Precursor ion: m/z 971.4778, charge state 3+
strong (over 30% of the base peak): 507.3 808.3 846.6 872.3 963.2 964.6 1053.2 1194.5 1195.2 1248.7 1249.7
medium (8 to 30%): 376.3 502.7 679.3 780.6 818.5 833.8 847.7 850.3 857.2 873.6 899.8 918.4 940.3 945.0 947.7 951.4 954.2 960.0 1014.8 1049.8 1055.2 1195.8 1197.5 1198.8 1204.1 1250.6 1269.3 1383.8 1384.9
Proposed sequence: [TMT6plex]-FFGFEM[Oxidation]MLPMNTGAEGVETAMK[TMT6plex] [70%]; or [TMT6plex]-FFGFEMM[Oxidation]LPMNTGAEGVETAMK[TMT6plex] [15%]; or anything else [15%]
Protein: Ornithine aminotransferase (PAPYR_2291, A0ABQ8URU6)
Location: 111-132
Species: Paratrimastix pyriformis
Measured neutral mass: 2911.412 Da
Matched peaks (top candidate):
  376.3 y1+
  507.3 y2+
  679.3 y4+
  808.3 y5+
  964.6 y7+
  1195.2 y20++
  857.2 b5+
  502.7 b6++
  1248.7 b8+
  846.6 b12++
  1053.2 b17++
  1269.3 b21++
  1249.7 b8+ iso1

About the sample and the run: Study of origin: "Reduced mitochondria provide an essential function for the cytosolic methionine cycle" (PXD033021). The sample originates from Paratrimastix pyriformis. Conditions of this sample: material: cells; tmt channels: differential centrifugation subcellular fractions (LOPIT). The digesting enzyme was trypsin. Instrument = Orbitrap Fusion; fragmentation = CID. MS2 resolution: low (0.5 m/z tolerance).